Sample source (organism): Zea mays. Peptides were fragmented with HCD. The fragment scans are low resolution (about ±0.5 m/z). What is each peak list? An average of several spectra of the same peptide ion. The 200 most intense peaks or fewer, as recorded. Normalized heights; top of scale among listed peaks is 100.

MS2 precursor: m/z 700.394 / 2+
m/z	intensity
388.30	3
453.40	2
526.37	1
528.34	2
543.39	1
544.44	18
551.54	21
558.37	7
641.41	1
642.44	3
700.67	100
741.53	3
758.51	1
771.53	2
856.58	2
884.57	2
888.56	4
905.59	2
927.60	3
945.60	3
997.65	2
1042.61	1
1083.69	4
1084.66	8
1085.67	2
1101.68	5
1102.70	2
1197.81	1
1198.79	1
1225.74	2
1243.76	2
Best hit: GQLPVFVDGGVRR (prob. 99%)
Modified residues: none
Formula: C62H102N20O17
Monoisotopic mass: 1398.7732 Da
Intensity explained: 39%
Bond coverage: 6 of 12
Interpreted peaks: y10^2 = 551.54, y5 = 544.44, y10-17 = 1084.66, y10 = 1101.68, y8-17 = 888.56, y10-18 = 1083.69, b6 = 642.44, b7 = 741.53, y10-17 13C = 1085.67, b8 = 856.58, b12 = 1225.74, y8^2 = 453.40, y10 13C = 1102.70, y8 = 905.59, y5-18 = 526.37, y6-18 = 641.41, y7 = 758.51